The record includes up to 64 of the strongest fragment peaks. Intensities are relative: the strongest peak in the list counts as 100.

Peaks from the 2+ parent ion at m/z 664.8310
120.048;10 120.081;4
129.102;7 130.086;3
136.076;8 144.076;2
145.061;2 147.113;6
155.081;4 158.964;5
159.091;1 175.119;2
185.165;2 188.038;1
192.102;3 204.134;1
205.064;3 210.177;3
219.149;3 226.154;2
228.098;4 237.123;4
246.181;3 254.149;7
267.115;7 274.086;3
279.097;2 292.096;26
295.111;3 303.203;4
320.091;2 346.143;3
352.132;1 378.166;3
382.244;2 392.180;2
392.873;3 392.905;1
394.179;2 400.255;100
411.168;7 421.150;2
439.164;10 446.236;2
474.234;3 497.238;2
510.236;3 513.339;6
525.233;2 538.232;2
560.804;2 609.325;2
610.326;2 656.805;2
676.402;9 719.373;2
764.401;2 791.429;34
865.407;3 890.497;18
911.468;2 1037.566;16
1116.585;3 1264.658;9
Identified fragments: imm(F) = 120.08, y1-H2O = 129.10, y1-NH3 = 130.09, imm(Y) = 136.08, b2 = 145.06, y1 = 147.11, internal-PG = 155.08, internal-GM[Oxidation] = 205.06, b3-CH4SO = 228.10, y2 = 246.18, internal-PGV = 254.15, internal-M[Oxidation]F-CO = 267.12, b3-H2O = 274.09, internal-DY = 279.10, b3 = 292.10, internal-M[Oxidation]F = 295.11, y3 = 303.20, internal-GM[Oxidation]F = 352.13, internal-VDY = 378.17, y4-H2O = 382.24, internal-DYI = 392.18, internal-M[Oxidation]FV = 394.18, y4 = 400.26, a4 = 411.17, b4-H2O = 421.15, b4 = 439.16, b5-CH4SO = 474.23, a5 = 510.24, y5 = 513.34, internal-FVDY = 525.23, b5 = 538.23, y6 = 676.40, y7 = 791.43, b8-CH4SO = 865.41, y8 = 890.50, y9 = 1037.57
Ranking:
  SGM[Oxidation]FVDYIPGVK (99%)
Theoretical neutral mass: 1327.6482 Da; Explained intensity: 80%; Protein: Uncharacterized protein (NCAV_1336, A0A2K5AS89); Location: 229-240; Organism: Candidatus Nitrosocaldus; Neutral mass: 1327.647 Da; Residues the ladder does not order: S1-G2

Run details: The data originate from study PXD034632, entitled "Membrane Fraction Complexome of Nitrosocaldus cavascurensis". Sample species: Candidatus Nitrosocaldus cavascurensis. Proteolysis: trypsin. Instrument of acquisition: Q Exactive HF. These are deconvoluted peaks, so an ion of higher charge, the precursor included, can appear at its 1+ m/z.